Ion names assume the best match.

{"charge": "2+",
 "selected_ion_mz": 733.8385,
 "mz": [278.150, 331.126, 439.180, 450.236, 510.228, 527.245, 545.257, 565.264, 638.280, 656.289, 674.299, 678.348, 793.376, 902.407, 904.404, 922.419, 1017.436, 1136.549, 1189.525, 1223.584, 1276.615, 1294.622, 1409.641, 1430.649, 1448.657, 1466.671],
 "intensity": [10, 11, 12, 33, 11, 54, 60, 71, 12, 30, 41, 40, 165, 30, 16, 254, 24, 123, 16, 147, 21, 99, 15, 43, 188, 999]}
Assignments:
| m/z | ion |
|---|---|
| 278.150 | y2 |
| 450.236 | y4 |
| 565.264 | y5 |
| 678.348 | y6 |
| 793.376 | y7 |
| 922.419 | y8 |
| 1136.549 | y9 |
| 1223.584 | y10 |
| 1294.622 | y11 |
| 1409.641 | y12 |
| 331.126 | b4 |
| 545.257 | b5 |
| 674.299 | b6 |
| 902.407 | b8 |
| 1017.436 | b9 |
| 1189.525 | b11 |
| 904.404 | y8-H2O |
| 1276.615 | y11-H2O |
| 527.245 | b5-H2O |
| 656.289 | b6-H2O |
| 1466.671 | precursor |
ID: GDASK(hib)EDIDTAMK
Confidence: highly likely
Modifications: hydroxyisobutyrylation on K5 | Elemental formula: C59H99N15O26S | Calculated mass: 1465.6606 Da | Error: +1.2 ppm | Intensity explained: 90% | Bond coverage: 10 of 12 | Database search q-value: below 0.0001 | Protein: Hydroxyacyl-coenzyme A dehydrogenase, mitochondrial (Hadh, Q61425) | Position in protein: 237-249 | Protein's organism: Mus musculus | Measured neutral mass: 1465.662 Da

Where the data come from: The sample under study is from Mus musculus. Recorded for this sample: material: kidney. Protease: trypsin. Mass spectrometer: timsTOF Pro. The software merged each recognised isotope cluster into one peak at charge 1.